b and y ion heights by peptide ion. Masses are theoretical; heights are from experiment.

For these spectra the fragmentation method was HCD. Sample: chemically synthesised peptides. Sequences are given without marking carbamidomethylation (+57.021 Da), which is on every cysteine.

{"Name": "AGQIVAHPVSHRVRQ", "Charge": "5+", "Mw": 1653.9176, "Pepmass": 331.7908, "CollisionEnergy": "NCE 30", "msms": [[129.0659, 1190, "b2"], [147.0764, 147, "y1"], [257.1244, 1713, "b3"], [303.1775, 52, "y2"], [326.8579, 314, "y8+++"], [348.2066, 201, "y5++"], [370.2085, 168, "b4"], [372.5442, 588, "y9+++"], [391.7226, 536, "y6++"], [396.2232, 150, "y10+++"], [402.2459, 225, "y3"], [429.2461, 110, "y11+++"], [441.2568, 653, "y7++"], [469.2769, 96, "b5"], [489.7832, 10000, "y8++"], [558.3127, 698, "y9++"], [593.8312, 724, "y10++"], [643.3654, 221, "y11++"], [695.4059, 52, "y5"], [782.4380, 65, "y6"], [978.5591, 110, "y8"]]}

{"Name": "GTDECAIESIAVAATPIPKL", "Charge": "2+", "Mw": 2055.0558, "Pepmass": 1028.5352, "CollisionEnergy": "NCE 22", "msms": [[357.2496, 10000, "y3"], [403.1460, 385, "b4"], [563.1766, 465, "b5"], [567.3865, 6265, "y5"], [634.2137, 1685, "b6"], [668.4341, 5806, "y6"], [739.4713, 2639, "y7"], [747.2978, 2861, "b7"], [810.5084, 6250, "y8"], [876.3404, 2058, "b8"], [909.5768, 3152, "y9"], [963.3724, 1147, "b9"], [980.6139, 6313, "y10"], [1076.4564, 1689, "b10"], [1093.6980, 1274, "y11"], [1147.4935, 1410, "b11"], [1180.7300, 2854, "y12"], [1246.5620, 2893, "b12"], [1309.7726, 4260, "y13"], [1317.5991, 1517, "b13"], [1388.6362, 1864, "b14"], [1422.8567, 1995, "y14"], [1489.6840, 1880, "b15"], [1493.8938, 876, "y15"], [1699.8207, 1420, "b17"]]}

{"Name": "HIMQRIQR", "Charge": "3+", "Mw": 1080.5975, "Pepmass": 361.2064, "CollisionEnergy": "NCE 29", "msms": [[175.1190, 1649, "y1"], [208.6344, 26, "y3++"], [251.1503, 1121, "b2"], [286.6850, 102, "y4++"], [303.1775, 655, "y2"], [333.6789, 353, "b5++"], [350.7143, 353, "y5++"], [382.1907, 243, "b3"], [416.2345, 6553, "y6++"], [454.2502, 86, "b7++"], [472.7766, 10000, "y7++"], [510.2493, 146, "b4"], [572.3627, 28, "y4"], [700.4213, 81, "y5"], [831.4618, 29, "y6"]]}

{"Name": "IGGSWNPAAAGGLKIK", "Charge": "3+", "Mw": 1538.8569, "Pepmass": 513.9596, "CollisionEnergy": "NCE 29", "msms": [[147.1128, 4146, "y1"], [171.1128, 4607, "b2"], [228.1343, 1361, "b3"], [260.1969, 535, "y2"], [308.2130, 382, "y6++"], [315.1663, 1235, "b4"], [343.7316, 618, "y7++"], [388.2918, 511, "y3"], [463.2951, 2993, "y10++"], [520.3166, 2573, "y11++"], [558.3973, 352, "y5"], [613.3562, 1472, "y12++"], [615.2885, 5664, "b6"], [615.4188, 4595, "y6"], [656.8723, 508, "y13++"], [685.3830, 2607, "y14++"], [686.4559, 4355, "y7"], [697.3830, 1092, "b15++"], [713.8937, 10000, "y15++"], [757.4930, 7051, "y8"], [828.5302, 1283, "y9"], [854.4155, 425, "b9"], [925.5829, 9546, "y10"], [1039.6259, 1359, "y11"]]}

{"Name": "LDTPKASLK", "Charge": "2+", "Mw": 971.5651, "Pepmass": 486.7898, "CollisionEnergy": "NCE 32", "msms": [[147.1128, 3525, "y1"], [229.1183, 7627, "b2"], [260.1969, 446, "y2"], [273.6841, 246, "y5++"], [322.2105, 2693, "y6++"], [330.1660, 1147, "b3"], [347.2289, 806, "y3"], [372.7343, 5708, "y7++"], [418.2660, 1981, "y4"], [427.2187, 48, "b4"], [430.2478, 1678, "y8++"], [546.3610, 1471, "y5"], [555.3137, 93, "b5"], [626.3508, 272, "b6"], [643.4138, 10000, "y6"], [713.3828, 1127, "b7"], [744.4614, 4094, "y7"], [826.4669, 489, "b8"], [859.4883, 4324, "y8"]]}

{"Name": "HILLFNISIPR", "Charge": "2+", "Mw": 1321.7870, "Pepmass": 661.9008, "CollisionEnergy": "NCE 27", "msms": [[175.1190, 79, "y1"], [251.1503, 7061, "b2"], [272.1717, 1037, "y2"], [364.2343, 1511, "b3"], [385.2558, 266, "y3"], [472.2878, 605, "y4"], [477.3184, 1232, "b4"], [480.2873, 52, "y8++"], [585.3719, 391, "y5"], [593.3713, 130, "y10++"], [624.3868, 409, "b5"], [699.4148, 938, "y6"], [738.4297, 219, "b6"], [846.4832, 2164, "y7"], [851.5138, 307, "b7"], [938.5458, 193, "b8"], [959.5673, 2493, "y8"], [1051.6299, 272, "b9"], [1072.6514, 10000, "y9"], [1185.7354, 1401, "y10"]]}

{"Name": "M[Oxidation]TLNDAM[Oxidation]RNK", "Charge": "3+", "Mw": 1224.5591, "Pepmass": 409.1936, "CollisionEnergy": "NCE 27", "msms": [[147.1128, 416, "y1"], [249.0903, 788, "b2"], [282.6497, 164, "y4++"], [318.1683, 2627, "y5++"], [362.1744, 126, "b3"], [375.6818, 1726, "y6++"], [417.2568, 152, "y3"], [432.7032, 7979, "y7++"], [489.2453, 10000, "y8++"], [539.7691, 2247, "y9++"], [564.2922, 548, "y4"], [635.3293, 585, "y5"], [750.3563, 586, "y6"], [864.3992, 638, "y7"]]}